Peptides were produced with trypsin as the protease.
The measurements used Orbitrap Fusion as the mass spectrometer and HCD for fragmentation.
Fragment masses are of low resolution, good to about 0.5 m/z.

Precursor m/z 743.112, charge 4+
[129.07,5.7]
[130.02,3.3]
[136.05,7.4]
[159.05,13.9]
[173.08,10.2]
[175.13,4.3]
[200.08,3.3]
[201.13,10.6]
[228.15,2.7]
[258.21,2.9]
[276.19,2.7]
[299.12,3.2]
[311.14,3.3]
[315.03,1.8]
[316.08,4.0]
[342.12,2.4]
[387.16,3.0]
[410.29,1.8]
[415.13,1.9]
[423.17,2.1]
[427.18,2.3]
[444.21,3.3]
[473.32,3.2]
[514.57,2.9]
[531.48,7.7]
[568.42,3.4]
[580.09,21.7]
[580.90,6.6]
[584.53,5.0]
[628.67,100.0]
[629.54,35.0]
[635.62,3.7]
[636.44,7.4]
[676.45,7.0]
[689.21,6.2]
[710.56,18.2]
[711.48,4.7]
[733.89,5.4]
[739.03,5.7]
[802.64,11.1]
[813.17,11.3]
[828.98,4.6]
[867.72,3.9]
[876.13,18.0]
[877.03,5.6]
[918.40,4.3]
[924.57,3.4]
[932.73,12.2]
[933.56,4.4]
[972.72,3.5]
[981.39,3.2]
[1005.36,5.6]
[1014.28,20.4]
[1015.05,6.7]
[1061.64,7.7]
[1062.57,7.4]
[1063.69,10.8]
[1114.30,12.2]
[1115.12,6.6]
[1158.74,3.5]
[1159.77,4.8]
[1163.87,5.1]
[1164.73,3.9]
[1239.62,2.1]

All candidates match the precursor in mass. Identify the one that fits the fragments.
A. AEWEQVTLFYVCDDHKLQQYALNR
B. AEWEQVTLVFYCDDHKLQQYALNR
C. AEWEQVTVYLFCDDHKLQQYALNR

C fits best.

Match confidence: almost certain
Explained peaks: 136.05 [imm Y] | 159.05 [imm W] | 173.08 [a2] | 175.13 [y1] | 201.13 [b2] | 387.16 [b3] | 473.32 [y4] | 636.44 [y5] | 802.64 [y13++] | 813.17 [y20-H2O+++ or y20-NH3+++] | 876.13 [y14++] | 932.73 [y15++ or b23+++] | 1014.28 [y16++] | 1063.69 [y17++] | 1114.30 [y18++] | 1163.87 [y19++]